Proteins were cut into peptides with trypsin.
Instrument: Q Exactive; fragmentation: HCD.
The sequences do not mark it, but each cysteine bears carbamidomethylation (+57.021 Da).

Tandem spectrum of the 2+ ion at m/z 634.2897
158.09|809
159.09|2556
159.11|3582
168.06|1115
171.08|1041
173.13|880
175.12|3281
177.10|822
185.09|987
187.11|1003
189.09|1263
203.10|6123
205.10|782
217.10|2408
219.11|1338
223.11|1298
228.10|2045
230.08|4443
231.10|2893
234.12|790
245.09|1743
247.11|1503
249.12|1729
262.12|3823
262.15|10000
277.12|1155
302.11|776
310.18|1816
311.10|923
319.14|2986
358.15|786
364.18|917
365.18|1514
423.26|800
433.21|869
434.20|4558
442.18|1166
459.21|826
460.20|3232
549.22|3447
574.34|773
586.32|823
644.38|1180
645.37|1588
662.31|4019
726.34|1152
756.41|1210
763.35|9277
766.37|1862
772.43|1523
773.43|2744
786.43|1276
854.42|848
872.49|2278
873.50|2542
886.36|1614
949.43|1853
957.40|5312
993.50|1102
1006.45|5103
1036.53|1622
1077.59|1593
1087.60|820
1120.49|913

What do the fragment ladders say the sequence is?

The precursor is at m/z 634.2897, its charge is 2+, and its neutral mass is 1266.565 Da.

For the y series, read from the C-terminus and start from water plus a proton (19.018):
y1 175.12: +156.10 = R
y2 262.15: +87.03 = S
y4 434.20: +172.05 = possibly D + G
y5 549.22: +115.02 = D
y6 662.31: +113.09 = L/I
y7 763.35: +101.04 = T
y8 949.43: +186.08 = W
y9 1006.45: +57.02 = G
y10 1120.49: +114.04 = N
Remainder from the last y ion to MH+: 147.08 = F

Stepping through the b ions from the N-terminus, beginning from a proton (1.007):
b2 262.12: +261.11 = possibly F + N
b3 319.14: +57.02 = G

These singly charged ions give only part of the sequence: FNGWTLD<gap 172.05>SR. Any L could be I.

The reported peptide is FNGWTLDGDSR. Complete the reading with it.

- GD: calculated 172.048, observed 172.05
The whole peptide comes to 1266.563 Da, against 1266.565 measured.

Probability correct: 0.99
Labelled peaks: y1-NH3 at 158.09; Imm-W at 159.09; y1 at 175.12; a2 at 234.12; b2-NH3 at 245.09; b2 at 262.12; y2 at 262.15; b3-NH3 at 302.11; b3 at 319.14; NGW internal at 358.15; y4 at 434.20; y5 at 549.22; y6 at 662.31; y7 at 763.35; y8 at 949.43; y9 at 1006.45; y10 at 1120.49